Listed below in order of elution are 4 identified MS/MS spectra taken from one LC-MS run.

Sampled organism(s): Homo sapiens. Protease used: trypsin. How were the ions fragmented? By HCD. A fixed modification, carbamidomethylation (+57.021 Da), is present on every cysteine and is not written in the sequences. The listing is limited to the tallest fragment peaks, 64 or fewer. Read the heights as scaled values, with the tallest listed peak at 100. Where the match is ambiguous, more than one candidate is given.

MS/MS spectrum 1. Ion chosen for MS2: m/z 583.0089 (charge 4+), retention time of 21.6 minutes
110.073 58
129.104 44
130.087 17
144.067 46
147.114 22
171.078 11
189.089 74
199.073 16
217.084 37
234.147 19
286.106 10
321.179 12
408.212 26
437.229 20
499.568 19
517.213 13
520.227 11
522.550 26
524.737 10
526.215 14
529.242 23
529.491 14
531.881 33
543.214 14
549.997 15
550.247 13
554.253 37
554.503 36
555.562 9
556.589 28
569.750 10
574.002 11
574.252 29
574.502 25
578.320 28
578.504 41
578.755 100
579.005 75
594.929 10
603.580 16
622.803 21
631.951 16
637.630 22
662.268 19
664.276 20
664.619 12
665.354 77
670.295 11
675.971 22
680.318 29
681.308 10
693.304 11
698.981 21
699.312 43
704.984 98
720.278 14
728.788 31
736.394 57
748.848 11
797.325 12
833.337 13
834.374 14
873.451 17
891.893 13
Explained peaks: {"y1": 147.11, "y2": 234.15, "y3": 321.18, "y4": 408.21, "y6": 578.32, "y7": 665.35, "y8": 736.39, "y9": 873.45, "y9^2": 437.23, "y12^2": 622.80, "y13^2": 680.32, "y14^2": 748.85, "y14^3": 499.57, "y16^2": 834.37, "y16^3": 556.59, "y17^2": 891.89, "y17^3": 594.93, "y18^3": 637.63, "y19^3": 675.97, "y20^3": 704.98, "y21^4": 554.25, "b2": 217.08, "b6": 662.27, "b8": 833.34, "b10^2": 543.21, "b13^2": 728.79, "b14^2": 797.33, "b14^3": 531.88, "b15^3": 555.56, "b17^3": 603.58, "y1-H2O": 129.10, "y1-NH3": 130.09, "b2-H2O": 199.07, "b3-H2O": 286.11, "b13-NH3^2": 720.28, "a2": 189.09, "precursor-H2O^4": 578.50, "precursor-NH3^4": 578.76, "imm H": 110.07, "y21^4+i": 554.50, "precursor-NH3^4+i": 579.01}
Peptide: DTSDKDGNHDNQEHASGISSSK
Assignment confidence: 0.99
Not ruled out: n/a
Organism: Homo sapiens

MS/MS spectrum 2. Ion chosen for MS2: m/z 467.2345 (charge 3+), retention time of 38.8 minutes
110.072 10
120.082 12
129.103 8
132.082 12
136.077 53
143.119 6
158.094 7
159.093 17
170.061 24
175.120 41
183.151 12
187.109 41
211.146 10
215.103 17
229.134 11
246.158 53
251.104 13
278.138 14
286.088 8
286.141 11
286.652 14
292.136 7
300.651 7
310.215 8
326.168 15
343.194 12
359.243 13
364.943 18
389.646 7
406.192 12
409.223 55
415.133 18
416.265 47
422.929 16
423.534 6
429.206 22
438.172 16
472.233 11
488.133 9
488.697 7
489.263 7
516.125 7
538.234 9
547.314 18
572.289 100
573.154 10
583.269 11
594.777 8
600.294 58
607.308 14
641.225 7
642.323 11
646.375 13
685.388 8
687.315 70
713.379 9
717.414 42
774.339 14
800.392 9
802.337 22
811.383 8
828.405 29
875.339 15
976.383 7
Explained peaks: {"y1": 175.12, "y2": 246.16, "y3": 409.22, "y4": 572.29, "y5": 687.32, "y9^2": 607.31, "b2": 343.19, "b3": 472.23, "b4": 600.29, "b4^2": 300.65, "b5": 713.38, "b6": 828.41, "y1-NH3": 158.09, "y2-NH3": 229.13, "b2-NH3": 326.17, "b4-NH3": 583.27, "b4-NH3^2": 292.14, "b6-NH3": 811.38, "b6-NH3^2": 406.19, "a5": 685.39, "imm Y": 136.08, "imm W": 159.09}
Peptide: WREQLDYYAR
Assignment confidence: 0.99
Not ruled out: n/a
Organism: Homo sapiens

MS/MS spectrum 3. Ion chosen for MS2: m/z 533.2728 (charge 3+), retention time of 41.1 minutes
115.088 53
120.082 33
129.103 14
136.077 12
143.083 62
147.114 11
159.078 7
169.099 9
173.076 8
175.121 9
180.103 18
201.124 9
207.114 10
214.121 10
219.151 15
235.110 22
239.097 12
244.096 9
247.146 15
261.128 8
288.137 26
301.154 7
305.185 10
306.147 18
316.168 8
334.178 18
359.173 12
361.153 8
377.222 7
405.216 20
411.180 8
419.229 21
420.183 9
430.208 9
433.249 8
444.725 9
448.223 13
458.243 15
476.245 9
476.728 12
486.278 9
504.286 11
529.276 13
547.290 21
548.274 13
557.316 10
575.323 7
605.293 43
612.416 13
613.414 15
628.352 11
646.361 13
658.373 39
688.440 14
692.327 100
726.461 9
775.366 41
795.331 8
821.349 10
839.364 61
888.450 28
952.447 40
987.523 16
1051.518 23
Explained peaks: {"y1": 147.11, "y3": 305.19, "y4": 419.23, "y5": 548.27, "y6": 605.29, "y7": 692.33, "y8": 839.36, "y8^2": 420.18, "y9": 952.45, "y9^2": 476.73, "y10": 1051.52, "b2": 143.08, "b3": 214.12, "b4": 301.15, "b5": 448.22, "b6": 547.29, "b7": 646.36, "y1-H2O": 129.10, "y2-NH3": 201.12, "y8-CH4SO": 775.37, "y8-H2O": 821.35, "y8-H2O^2": 411.18, "y9-CH4SO": 888.45, "y9-CH4SO^2": 444.73, "y10-CH4SO": 987.52, "b5-H2O": 430.21, "b6-H2O": 529.28, "b7-H2O": 628.35, "a2": 115.09, "AS internal": 159.08, "SF-CO internal": 207.11, "FV-CO internal": 219.15, "SF internal": 235.11, "EN internal": 244.10, "FV internal": 247.15, "LM[Oxidation] internal": 261.13, "ASF-H2O internal": 288.14, "ASF internal": 306.15, "SFV-H2O internal": 316.17, "SFV internal": 334.18, "ASFV internal": 405.22, "SFVV internal": 433.25, "imm F": 120.08}
Peptide: AAASFVVLM[Oxidation]SGENSAK
Assignment confidence: 0.99
Not ruled out: n/a
Organism: Homo sapiens

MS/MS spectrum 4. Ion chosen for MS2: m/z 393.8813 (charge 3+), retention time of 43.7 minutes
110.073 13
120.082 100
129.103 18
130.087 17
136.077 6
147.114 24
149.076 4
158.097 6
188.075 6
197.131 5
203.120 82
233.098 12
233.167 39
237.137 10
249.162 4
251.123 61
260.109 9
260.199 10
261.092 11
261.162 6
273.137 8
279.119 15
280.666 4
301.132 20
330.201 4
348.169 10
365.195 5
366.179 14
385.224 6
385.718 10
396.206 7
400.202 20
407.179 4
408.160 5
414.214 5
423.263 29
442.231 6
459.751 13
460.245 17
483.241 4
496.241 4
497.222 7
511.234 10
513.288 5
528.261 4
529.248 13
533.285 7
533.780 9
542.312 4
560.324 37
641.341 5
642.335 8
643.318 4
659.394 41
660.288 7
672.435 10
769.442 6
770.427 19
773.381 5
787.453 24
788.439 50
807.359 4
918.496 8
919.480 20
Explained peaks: {"y1": 147.11, "y2": 260.20, "y3": 423.26, "y4": 560.32, "y4^2": 280.67, "y5": 659.39, "y5^2": 330.20, "y6": 788.44, "y7": 919.48, "y7^2": 460.25, "y8^2": 533.78, "b2": 261.16, "y1-H2O": 129.10, "y1-NH3": 130.09, "y4-H2O": 542.31, "a2": 233.17, "MQ[Deamidated]-CO internal": 233.10, "VH internal": 237.14, "FM-CO internal": 251.12, "MQ[Deamidated] internal": 261.09, "HY-CO internal": 273.14, "FM internal": 279.12, "HY internal": 301.13, "Q[Deamidated]VH internal": 366.18, "VHY internal": 400.20, "FMQ[Deamidated] internal": 408.16, "HYL internal": 414.21, "MQ[Deamidated]VH internal": 497.22, "VHYL internal": 513.29, "Q[Deamidated]VHY internal": 529.25, "imm H": 110.07, "imm F": 120.08, "imm Y": 136.08}
Peptide: IFMQ[Deamidated]VHYLK
Assignment confidence: 0.85
Not ruled out: IFMQVHYLK via the M+1 peak, probability 0.15
Organism: Homo sapiens